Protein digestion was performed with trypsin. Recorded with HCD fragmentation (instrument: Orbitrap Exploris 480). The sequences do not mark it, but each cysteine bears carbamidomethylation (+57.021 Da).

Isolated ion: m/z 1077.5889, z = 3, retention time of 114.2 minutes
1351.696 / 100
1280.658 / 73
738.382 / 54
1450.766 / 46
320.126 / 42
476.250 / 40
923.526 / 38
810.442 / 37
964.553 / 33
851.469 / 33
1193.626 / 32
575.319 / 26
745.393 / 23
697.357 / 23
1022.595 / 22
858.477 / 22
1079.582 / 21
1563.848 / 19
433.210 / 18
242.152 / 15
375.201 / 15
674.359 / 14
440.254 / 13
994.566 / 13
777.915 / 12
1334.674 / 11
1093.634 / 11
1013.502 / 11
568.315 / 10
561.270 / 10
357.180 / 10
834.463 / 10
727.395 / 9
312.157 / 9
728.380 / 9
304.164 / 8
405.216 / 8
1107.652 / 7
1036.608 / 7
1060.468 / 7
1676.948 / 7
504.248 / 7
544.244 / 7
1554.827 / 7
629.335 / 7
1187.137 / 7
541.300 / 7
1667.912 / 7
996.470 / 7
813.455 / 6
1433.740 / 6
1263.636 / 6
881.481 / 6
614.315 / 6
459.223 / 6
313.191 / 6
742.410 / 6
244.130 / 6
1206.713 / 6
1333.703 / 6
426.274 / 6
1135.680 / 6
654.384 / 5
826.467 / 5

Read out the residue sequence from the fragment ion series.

The precursor m/z of 1077.5889 at charge 3+ translates to a neutral mass of 3229.745 Da.

y ladder, starting at 19.018 for water plus a proton, read from the C-terminus:
y2 304.164: +285.146 = a gap (could be E + R, or V + W, in either order)
y3 375.201: +71.037 = A
y4 476.250: +101.049 = T
y5 575.319: +99.069 = V
y6 738.382: +163.063 = Y
y7 851.469: +113.087 = L/I
y8 964.553: +113.084 = L/I
y9 1079.582: +115.029 = D
y10 1193.626: +114.044 = N
y11 1280.658: +87.032 = S
y12 1351.696: +71.038 = A
y13 1450.766: +99.070 = V
y14 1563.848: +113.082 = L/I
y15 1676.948: +113.100 = L/I
From the last y ion up to MH+: 1553.80 = a gap, left open

b series, reading in from the N-terminus, initial value a proton (1.007):
b? 320.126: +319.119 = a gap, left open
b? 433.210: +113.084 = L/I
b? 561.270: +128.060 = Q
b? 674.359: +113.089 = L/I
b? 745.393: +71.034 = A
b? 858.477: +113.084 = L/I
b? 1554.827: +696.350 = a gap, left open
b? 1667.912: +113.085 = L/I

So far the sequence reads [319.119]LQLAL[696.350]LLVASNDLLYVTA[285.146], with masses in place of the unread parts. Read L as L or I.

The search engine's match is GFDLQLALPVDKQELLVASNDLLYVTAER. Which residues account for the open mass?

319.119 Da is GFD, whose residues add up to 319.117.
696.350 Da is PVDKQE, whose residues add up to 696.344.
285.146 Da is ER, whose residues add up to 285.144.
Total: 3229.723 Da calculated, 3229.745 Da from the precursor.

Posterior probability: 99%
Fragment ions:
ion	m/z
y2	304.164
y3	375.201
y4	476.250
y5	575.319
y6	738.382
y7	851.469
y8	964.553
y9	1079.582
y10	1193.626
y11	1280.658
y12	1351.696
y13	1450.766
y14	1563.848
y15	1676.948
y21++	1187.137
b3	320.126
b4	433.210
b5	561.270
b6	674.359
b7	745.393
b8	858.477
b14	1554.827
b14++	777.915
b15	1667.912
b15++	834.463
y4-NH3	459.223
y11-NH3	1263.636
y12-NH3	1334.674
y13-NH3	1433.740
b5-NH3	544.244
a4	405.216
int. LQ	242.152
int. DK	244.130
int. PVD	312.157
int. QLA	313.191
int. DLQ	357.180
int. LQLA	426.274
int. PVDK	440.254
int. FDLQ	504.248
int. PVDKQ	568.315
int. PVDKQE	697.357